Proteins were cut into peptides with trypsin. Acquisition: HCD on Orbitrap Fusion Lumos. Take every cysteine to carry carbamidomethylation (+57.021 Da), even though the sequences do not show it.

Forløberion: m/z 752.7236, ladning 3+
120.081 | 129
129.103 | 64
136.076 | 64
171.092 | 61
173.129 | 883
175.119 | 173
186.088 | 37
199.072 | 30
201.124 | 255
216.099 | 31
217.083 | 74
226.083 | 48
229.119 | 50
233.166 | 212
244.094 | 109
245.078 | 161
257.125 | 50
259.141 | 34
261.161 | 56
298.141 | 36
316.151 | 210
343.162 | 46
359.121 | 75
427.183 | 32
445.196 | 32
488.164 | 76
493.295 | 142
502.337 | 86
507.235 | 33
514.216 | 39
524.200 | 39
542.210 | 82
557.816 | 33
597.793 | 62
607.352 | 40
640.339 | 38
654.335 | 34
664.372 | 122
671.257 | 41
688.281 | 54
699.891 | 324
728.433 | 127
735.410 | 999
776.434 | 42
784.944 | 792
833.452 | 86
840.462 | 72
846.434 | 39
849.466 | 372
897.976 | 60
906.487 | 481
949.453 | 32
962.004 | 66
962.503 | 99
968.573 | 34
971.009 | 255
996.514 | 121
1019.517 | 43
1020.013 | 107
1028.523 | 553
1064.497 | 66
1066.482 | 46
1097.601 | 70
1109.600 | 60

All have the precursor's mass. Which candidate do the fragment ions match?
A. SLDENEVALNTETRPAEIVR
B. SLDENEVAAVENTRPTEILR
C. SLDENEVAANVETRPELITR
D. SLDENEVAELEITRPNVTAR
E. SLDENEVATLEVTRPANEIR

Answer C: SLDENEVAANVETRPELITR. Ion types: b and y; matched: 12 for A, 15 for B, 18 for C, 12 for D and 12 for E.

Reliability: 0.99
Labelled peaks: y13++ = 735.410 | a2 = 173.129 | y14++ = 784.944 | y18++ = 1028.523 | y16++ = 906.487 | y15++ = 849.466 | y12++ = 699.891 | b2 = 201.124 | y17++ = 971.009 | b3 = 316.151 | y1 = 175.119 | int. DE = 245.078 | y8++ = 493.295 | y6 = 728.433 | y11++ = 664.372 | int. EN = 244.094 | y18-NH3++ = 1020.013 | y17-NH3++ = 962.503 | y4 = 502.337 | b5-NH3 = 542.210 | int. DENE = 488.164 | int. DEN = 359.121 | int. DE-CO = 217.083 | y15-H2O++ = 840.462 | y9-NH3 = 1097.601 | y17-H2O++ = 962.004 | y16-NH3++ = 897.976 | b6 = 688.281 | int. LD = 229.119 | int. AAN = 257.125 | int. EN-H2O = 226.083 | int. NEV = 343.162 | y18-H2O++ = 1019.517 | y14-NH3++ = 776.434 | b6-NH3 = 671.257 | y10++ = 607.352 | int. AN = 186.088 | b3-H2O = 298.141 | y2-NH3 = 259.141 | y9++ = 557.816 | b4-H2O = 427.183 | b4 = 445.196 | int. EN-CO = 216.099